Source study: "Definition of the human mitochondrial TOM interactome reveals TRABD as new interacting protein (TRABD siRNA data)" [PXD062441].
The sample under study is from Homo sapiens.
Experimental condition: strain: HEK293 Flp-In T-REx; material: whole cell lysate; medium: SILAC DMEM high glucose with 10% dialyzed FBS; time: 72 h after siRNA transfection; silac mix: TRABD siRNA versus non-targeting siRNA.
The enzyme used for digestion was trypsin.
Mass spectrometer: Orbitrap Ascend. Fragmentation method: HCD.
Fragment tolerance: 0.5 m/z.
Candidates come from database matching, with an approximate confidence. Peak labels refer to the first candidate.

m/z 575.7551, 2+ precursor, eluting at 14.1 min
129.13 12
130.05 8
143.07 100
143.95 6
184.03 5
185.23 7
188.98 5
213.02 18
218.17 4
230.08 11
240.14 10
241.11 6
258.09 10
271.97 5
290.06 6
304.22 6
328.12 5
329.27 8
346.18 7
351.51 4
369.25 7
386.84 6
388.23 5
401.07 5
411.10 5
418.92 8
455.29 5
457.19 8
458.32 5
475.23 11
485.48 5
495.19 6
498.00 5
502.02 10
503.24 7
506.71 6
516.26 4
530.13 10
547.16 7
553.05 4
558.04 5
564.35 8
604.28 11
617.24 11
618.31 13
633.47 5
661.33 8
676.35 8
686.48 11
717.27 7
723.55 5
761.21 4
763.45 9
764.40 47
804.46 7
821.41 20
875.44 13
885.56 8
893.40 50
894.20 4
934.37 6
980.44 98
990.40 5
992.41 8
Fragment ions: 218.17 = y2, 346.18 = y3, 475.23 = y4, 604.28 = y5, 764.40 = y6, 893.40 = y7, 980.44 = y8, 258.09 = b2, 547.16 = b4, 676.35 = b5, 129.13 = y1-H2O, 329.27 = y3-NH3, 457.19 = y4-H2O, 875.44 = y7-H2O, 240.14 = b2-H2O, 369.25 = b3-H2O, 143.07 = a1, 230.08 = a2, 894.20 = y7 isotope
Peptide call: (+57.02)-LSEC(+57.02)EEQAK
Probability: 85%
Error: -1.4 ppm
Cleavages seen: 7 of 8
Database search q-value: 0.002
Protein: Staphylococcal nuclease domain-containing protein 1 (SND1, Q7KZF4)
Location: 149-157
Species: Homo sapiens
Precursor neutral mass: 1149.496 Da
Stretches of unproven order: A8-K9